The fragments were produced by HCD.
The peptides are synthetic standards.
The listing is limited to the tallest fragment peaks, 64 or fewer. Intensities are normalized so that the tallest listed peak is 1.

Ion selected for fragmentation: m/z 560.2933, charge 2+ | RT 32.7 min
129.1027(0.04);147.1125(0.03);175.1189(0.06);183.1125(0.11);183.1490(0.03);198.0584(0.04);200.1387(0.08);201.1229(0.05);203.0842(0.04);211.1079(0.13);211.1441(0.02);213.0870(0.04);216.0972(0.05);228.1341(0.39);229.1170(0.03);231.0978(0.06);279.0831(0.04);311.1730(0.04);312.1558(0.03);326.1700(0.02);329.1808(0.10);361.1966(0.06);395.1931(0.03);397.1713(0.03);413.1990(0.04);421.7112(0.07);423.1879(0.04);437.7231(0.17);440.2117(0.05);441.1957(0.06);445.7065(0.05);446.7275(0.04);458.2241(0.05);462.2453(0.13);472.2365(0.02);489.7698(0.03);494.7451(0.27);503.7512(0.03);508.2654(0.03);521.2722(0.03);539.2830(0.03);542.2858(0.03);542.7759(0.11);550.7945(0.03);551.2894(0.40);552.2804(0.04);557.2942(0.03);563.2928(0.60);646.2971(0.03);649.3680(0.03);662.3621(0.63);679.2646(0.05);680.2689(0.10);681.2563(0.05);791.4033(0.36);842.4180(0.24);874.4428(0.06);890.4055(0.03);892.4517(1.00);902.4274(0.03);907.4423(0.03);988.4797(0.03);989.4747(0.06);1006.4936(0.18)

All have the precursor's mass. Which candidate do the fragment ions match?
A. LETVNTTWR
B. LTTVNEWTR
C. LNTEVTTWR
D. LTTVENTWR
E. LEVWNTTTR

LNTEVTTWR, labeled C. b and y ions matched to peaks: 7 for A, 4 for B, 14 for C, 5 for D and 3 for E.

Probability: 99%
Assigned peaks:
- 892.4517: y7+
- 662.3621: y5+
- 563.2928: y4+
- 551.2894: p-H2O++
- 228.1341: b2+
- 791.4033: y6+
- 494.7451: y8-H2O++
- 1006.4936: y8+
- 437.7231: y7-H2O++
- 211.1079: b2-NH3+
- 462.2453: y3+
- 183.1125: internal-VT-H2O
- 329.1808: b3+
- 200.1387: a2+
- 989.4747: y8-NH3+
- 874.4428: y7-H2O+
- 361.1966: y2+
- 175.1189: y1+
- 441.1957: b4-NH3+
- 231.0978: internal-TE
- 440.2117: b4-H2O+
- 216.0972: internal-NT
- 458.2241: b4+
- 201.1229: internal-VT
- 446.7275: y7++
- 311.1730: b3-H2O+
- 213.0870: internal-TE-H2O
- 988.4797: y8-H2O+
- 539.2830: b5-H2O+
- 503.7512: y8++
- 312.1558: b3-NH3+
- 229.1170: internal-EV
- 557.2942: b5+